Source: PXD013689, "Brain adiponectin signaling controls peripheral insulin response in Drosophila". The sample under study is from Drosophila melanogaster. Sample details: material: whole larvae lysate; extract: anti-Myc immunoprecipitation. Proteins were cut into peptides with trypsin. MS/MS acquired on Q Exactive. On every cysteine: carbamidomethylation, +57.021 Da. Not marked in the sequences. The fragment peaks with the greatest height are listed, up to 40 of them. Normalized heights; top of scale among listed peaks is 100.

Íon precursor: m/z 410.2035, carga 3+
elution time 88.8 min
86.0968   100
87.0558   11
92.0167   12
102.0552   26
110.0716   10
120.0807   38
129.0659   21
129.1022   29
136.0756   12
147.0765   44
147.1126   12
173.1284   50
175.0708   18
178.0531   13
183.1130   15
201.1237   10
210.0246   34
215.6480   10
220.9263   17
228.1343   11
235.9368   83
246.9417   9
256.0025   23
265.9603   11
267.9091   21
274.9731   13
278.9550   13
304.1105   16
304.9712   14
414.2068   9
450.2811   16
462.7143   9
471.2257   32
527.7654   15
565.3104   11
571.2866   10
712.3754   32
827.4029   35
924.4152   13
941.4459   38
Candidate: SSLNDFDRFK
ID confidence: 99%
Theoretical neutral mass: 1227.5884 Da
Precursor error: +0.2 ppm
Bond coverage: 8 of 9
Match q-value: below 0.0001
Order not fixed by the main ion series: R8-F9
Labelled peaks:
imm L/I: 86.10
imm N: 87.06
imm F: 120.08
y1-H2O: 129.10
a2: 147.08
y1: 147.11
SL-CO internal: 173.13
b2: 175.07
SL-H2O internal: 183.11
SL internal: 201.12
LN internal: 228.13
y6++: 414.21
y3: 450.28
y7-NH3++: 462.71
y7++: 471.23
y8++: 527.77
y4: 565.31
y9++: 571.29
y5: 712.38
y6: 827.40
y7-NH3: 924.42
y7: 941.45